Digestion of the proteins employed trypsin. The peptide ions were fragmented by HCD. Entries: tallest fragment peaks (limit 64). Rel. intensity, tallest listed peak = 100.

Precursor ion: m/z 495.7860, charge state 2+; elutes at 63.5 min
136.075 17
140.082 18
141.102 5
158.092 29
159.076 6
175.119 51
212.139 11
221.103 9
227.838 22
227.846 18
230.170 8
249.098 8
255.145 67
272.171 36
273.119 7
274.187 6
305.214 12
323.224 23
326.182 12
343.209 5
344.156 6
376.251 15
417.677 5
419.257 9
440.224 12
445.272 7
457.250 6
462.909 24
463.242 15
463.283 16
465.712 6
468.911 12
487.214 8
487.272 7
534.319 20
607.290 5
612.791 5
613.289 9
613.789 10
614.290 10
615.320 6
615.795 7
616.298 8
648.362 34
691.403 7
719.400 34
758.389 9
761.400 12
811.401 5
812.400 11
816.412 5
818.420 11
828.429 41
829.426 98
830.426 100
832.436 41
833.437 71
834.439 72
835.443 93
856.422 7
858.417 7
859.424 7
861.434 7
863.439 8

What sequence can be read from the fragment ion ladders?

In neutral form, the 2+ precursor at m/z 495.7860 has a mass of 989.557 Da.

y series, read from the C-terminus, starting from water plus a proton (19.018):
y1 175.119: +156.101 = R
y2 272.171: +97.052 = P
y3 343.209: +71.038 = A
y4 457.250: +114.041 = N
y6 615.320: +158.070 = a gap consistent with A + S, or G + T
Going from the last y ion to the whole peptide (MH+): 375.24 = A with the terminal +304.21

The b series is read from the N-terminus and starts from a proton (1.007):
b1 376.251: +375.244 = A with the terminal +304.21
b2 463.283: +87.032 = S
b3 534.319: +71.036 = A
b4 648.362: +114.043 = N
b5 719.400: +71.038 = A
(MH+ - H2O) less the final b ion: 253.15 = a gap consistent with P + R

Result: (tmtpro)-ASANAPR, 989.558 Da (calculated).

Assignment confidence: 0.99
Peak identities:
- y1-NH3, 158.092
- y1, 175.119
- y2-NH3, 255.145
- y2, 272.171
- int. SAN, 273.119
- cleaved tag, 305.214
- y3-NH3, 326.182
- y3, 343.209
- int. SANA, 344.156
- b1, 376.251
- y4-NH3, 440.224
- b2-H2O, 445.272
- y4, 457.250
- b2, 463.283
- precursor-NH3 2+, 487.272
- b3, 534.319
- y6, 615.320
- b4, 648.362
- a5, 691.403
- b5, 719.400